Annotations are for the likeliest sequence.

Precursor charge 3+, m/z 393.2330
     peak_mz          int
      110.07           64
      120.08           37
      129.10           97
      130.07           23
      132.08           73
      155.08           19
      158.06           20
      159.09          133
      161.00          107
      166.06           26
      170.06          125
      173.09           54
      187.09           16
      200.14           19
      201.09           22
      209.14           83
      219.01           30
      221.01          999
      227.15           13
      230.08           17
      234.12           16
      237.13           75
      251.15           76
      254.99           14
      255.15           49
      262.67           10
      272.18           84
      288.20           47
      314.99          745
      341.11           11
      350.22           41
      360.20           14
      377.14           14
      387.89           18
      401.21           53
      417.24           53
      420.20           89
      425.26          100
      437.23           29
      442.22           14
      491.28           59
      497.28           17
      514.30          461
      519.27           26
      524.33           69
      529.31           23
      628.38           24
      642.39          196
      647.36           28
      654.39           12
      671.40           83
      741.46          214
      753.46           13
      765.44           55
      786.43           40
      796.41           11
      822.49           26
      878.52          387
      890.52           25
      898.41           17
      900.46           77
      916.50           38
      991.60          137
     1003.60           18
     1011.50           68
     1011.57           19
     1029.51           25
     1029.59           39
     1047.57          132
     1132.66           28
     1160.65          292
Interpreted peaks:
- y2+, 288.20
- y3+, 417.24
- y4+, 514.30
- y5+, 642.39
- y6+, 741.46
- y7+, 878.52
- y8+, 991.60
- b3+, 437.23
- b5-NH3+, 647.36
- a2+, 272.18
- internal IHV, 350.22
- immonium H, 110.07
- immonium W, 159.09
Likeliest peptide: WIHVKPERL
Certainty: 99%
PTMs: none
Formula: C56H88N16O12
Monoisotopic mass: 1176.6768 Da
Precursor mass error: +0.3 ppm
Explained intensity: 30%
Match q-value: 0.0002
Source protein: Zinc finger and BTB domain-containing protein 43 (ZBTB43, O43298)
Residues: 243-251
Taxon: Homo sapiens
Measured neutral mass: 1176.677 Da

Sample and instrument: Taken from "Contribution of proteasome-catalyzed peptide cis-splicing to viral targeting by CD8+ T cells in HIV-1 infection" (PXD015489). Source organism: Homo sapiens. Experimental condition: strain: C8166; material: T cell line cells; treatment: HIV-1 IIIB infection; extract: HLA class I-bound peptides (W6/32 immunoprecipitation). The workflow contained no protease digestion step. Instrument | Orbitrap Fusion Lumos.